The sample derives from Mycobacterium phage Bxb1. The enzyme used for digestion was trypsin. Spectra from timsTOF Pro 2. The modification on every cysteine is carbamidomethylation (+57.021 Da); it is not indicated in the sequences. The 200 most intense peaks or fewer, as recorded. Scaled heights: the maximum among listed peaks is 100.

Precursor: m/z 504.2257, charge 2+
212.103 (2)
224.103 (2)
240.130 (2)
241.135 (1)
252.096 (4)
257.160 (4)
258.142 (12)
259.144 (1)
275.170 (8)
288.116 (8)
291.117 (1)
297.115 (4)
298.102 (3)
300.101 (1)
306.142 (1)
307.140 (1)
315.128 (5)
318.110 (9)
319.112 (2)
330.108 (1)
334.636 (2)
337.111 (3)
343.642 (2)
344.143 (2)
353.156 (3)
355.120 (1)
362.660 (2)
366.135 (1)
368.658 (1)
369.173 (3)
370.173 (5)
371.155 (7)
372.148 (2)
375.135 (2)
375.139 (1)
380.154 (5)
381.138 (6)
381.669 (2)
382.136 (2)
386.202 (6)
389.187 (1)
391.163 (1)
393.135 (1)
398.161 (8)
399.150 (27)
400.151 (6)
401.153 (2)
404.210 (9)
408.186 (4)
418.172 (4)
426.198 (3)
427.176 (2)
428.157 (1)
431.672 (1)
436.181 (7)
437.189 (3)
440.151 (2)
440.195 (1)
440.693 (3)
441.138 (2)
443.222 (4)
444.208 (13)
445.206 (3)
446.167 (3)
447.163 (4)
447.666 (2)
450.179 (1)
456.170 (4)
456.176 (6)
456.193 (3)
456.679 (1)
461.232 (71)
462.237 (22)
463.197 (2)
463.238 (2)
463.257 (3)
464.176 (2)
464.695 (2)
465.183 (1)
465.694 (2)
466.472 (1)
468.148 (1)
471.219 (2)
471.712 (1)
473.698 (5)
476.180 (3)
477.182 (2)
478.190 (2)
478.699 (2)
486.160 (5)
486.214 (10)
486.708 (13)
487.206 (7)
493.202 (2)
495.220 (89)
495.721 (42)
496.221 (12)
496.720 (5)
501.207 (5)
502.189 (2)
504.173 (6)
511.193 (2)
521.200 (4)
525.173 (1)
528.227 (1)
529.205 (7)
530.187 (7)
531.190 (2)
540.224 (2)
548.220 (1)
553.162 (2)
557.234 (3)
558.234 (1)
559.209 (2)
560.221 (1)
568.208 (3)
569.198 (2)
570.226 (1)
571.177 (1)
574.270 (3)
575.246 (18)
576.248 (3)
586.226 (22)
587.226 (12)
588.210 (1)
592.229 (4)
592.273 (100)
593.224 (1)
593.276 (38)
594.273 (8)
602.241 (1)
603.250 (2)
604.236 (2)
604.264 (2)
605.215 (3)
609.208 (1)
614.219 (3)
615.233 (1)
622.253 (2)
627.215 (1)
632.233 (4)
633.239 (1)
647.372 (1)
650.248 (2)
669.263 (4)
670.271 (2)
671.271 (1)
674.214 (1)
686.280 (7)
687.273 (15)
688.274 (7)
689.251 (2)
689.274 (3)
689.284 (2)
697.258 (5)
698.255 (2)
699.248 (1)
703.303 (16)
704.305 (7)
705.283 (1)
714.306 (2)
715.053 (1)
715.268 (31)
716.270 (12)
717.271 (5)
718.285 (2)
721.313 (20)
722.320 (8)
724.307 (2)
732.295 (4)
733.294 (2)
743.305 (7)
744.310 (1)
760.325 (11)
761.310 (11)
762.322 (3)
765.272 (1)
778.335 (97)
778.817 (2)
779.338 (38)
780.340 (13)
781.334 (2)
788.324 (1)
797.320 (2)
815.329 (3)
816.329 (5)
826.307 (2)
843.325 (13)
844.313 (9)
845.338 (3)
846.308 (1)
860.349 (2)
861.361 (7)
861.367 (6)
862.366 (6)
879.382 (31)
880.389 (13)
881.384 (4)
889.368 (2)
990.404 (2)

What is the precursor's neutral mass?
Neutral mass = 2 × (m/z − 1.00728) = 1006.437 Da.

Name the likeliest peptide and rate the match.
* QTGEMGEQK (99%)

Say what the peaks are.
275.170 = y2, 404.210 = y3, 461.232 = y4, 592.273 = y5, 721.313 = y6, 778.335 = y7, 879.382 = y8, 440.195 = y8^2, 604.236 = b6, 257.160 = y2-H2O, 258.142 = y2-NH3, 386.202 = y3-H2O, 443.222 = y4-H2O, 444.208 = y4-NH3, 575.246 = y5-NH3, 703.303 = y6-H2O, 760.325 = y7-H2O, 761.310 = y7-NH3, 861.367 = y8-H2O, 212.103 = b2-H2O, 398.161 = b4-H2O, 399.150 = b4-NH3, 529.205 = b5-H2O, 530.187 = b5-NH3, 586.226 = b6-H2O, 715.268 = b7-H2O, 843.325 = b8-H2O, 844.313 = b8-NH3, 495.220 = parent-H2O^2, 288.116 = internal TGE, 297.115 = internal GEQ-H2O, 300.101 = internal GEM-H2O, 315.128 = internal GEQ, 318.110 = internal GEM, 446.167 = internal MGEQ, 259.144 = y2-NH3 M+1, 319.112 = internal GEM M+1, 400.151 = b4-NH3 M+1, 401.153 = b4-NH3 M+2, 462.237 = y4 M+1, 463.238 = y4 M+2, 495.721 = parent-H2O^2 M+1, 496.221 = parent-H2O^2 M+2, 496.720 = parent-H2O^2 M+3, 531.190 = b5-NH3 M+1, 576.248 = y5-NH3 M+1, 587.226 = b6-H2O M+1, 593.276 = y5 M+1, 594.273 = y5 M+2, 704.305 = y6-H2O M+1, 716.270 = b7-H2O M+1, 717.271 = b7-H2O M+2, 722.320 = y6 M+1, 779.338 = y7 M+1, 780.340 = y7 M+2, 862.366 = y8-H2O M+1, 880.389 = y8 M+1

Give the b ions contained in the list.
b6.

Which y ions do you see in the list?
y2, y3, y4, y5, y6, y7 and y8.